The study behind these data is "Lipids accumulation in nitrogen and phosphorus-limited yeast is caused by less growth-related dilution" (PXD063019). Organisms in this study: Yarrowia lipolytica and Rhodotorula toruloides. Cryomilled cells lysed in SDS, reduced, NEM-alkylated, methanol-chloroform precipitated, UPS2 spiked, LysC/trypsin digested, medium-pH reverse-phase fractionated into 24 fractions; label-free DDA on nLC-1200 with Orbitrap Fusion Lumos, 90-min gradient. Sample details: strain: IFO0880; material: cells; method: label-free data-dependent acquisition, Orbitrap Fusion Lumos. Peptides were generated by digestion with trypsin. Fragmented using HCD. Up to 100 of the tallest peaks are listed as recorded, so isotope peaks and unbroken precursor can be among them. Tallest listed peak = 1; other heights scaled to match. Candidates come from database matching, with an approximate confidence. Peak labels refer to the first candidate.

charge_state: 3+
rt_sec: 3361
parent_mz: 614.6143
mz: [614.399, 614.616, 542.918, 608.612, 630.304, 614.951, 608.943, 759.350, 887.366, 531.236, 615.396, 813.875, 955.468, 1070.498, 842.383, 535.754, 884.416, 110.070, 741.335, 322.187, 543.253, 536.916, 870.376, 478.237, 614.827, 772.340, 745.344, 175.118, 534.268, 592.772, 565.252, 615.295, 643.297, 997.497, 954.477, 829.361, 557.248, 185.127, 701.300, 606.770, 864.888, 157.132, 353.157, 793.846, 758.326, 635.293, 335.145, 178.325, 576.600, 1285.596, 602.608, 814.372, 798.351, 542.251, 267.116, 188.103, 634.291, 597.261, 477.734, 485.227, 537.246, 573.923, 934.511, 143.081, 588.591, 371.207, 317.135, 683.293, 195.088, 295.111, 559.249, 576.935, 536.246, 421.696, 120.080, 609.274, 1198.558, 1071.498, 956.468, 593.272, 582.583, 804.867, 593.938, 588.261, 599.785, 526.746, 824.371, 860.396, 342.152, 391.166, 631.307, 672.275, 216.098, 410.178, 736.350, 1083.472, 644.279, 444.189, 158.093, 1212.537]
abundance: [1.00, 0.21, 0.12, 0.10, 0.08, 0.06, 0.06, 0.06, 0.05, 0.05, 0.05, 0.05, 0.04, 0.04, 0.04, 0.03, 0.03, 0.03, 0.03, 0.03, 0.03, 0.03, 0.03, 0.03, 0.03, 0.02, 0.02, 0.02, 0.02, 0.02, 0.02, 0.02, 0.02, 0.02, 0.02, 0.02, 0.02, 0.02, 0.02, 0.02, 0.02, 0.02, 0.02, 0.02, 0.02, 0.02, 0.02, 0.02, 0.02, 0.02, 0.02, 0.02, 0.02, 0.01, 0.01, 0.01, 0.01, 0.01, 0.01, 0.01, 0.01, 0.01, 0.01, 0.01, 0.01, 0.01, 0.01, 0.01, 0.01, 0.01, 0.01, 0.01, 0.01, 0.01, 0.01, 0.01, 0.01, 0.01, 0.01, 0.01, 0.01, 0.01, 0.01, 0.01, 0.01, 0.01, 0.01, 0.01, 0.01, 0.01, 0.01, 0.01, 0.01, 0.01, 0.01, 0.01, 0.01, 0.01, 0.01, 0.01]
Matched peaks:
- 175.118: y1
- 531.236: y3
- 630.304: y4
- 759.350: y5
- 842.383: y6
- 421.696: y6²⁺
- 955.468: y7
- 478.237: y7²⁺
- 1070.498: y8
- 535.754: y8²⁺
- 1198.558: y10
- 599.785: y10²⁺
- 1285.596: y11
- 643.297: y11²⁺
- 745.344: y13²⁺
- 813.875: y14²⁺
- 542.918: y14³⁺
- 576.600: y15³⁺
- 216.098: b2
- 353.157: b3
- 410.178: b4
- 557.248: b5
- 644.279: b6
- 701.300: b7
- 772.340: b8
- 887.366: b9
- 444.189: b9²⁺
- 1083.472: b11
- 542.251: b11²⁺
- 1212.537: b12
- 606.770: b12²⁺
- 158.093: y1-NH3
- 741.335: y5-H2O
- 824.371: y6-H2O
- 526.746: y8-H2O²⁺
- 634.291: y11-H2O²⁺
- 804.867: y14-H2O²⁺
- 335.145: b3-H2O
- 683.293: b7-H2O
- 342.152: b7-H2O²⁺
- 188.103: a2
- 608.612: precursor-H2O³⁺
- 614.616: precursor³⁺
- 195.088: internal HG
- 110.070: immonium H
- 120.080: immonium F
- 543.253: y14³⁺ M+1
- 576.935: y15³⁺ M+1
- 608.943: precursor-H2O³⁺ M+1
- 609.274: precursor-H2O³⁺ M+2
- 614.951: precursor³⁺ M+1
- 631.307: y4 M+1
- 814.372: y14²⁺ M+1
- 956.468: y7 M+1
- 1071.498: y8 M+1
Call: NTHGFSGADLT(-18.01)EVC(+125.05)QR
ID confidence: fairly confident, 90%
Modified residues: dehydration on T11 and N-ethylmaleimide on C14
Molecular formula: C77H116N24O27S
Calculated monoisotopic mass: 1840.8162 Da
Precursor error: +2.6 ppm
Share of listed intensity explained: 48%
Bond coverage: 14 of 15
Measured neutral mass: 1840.821 Da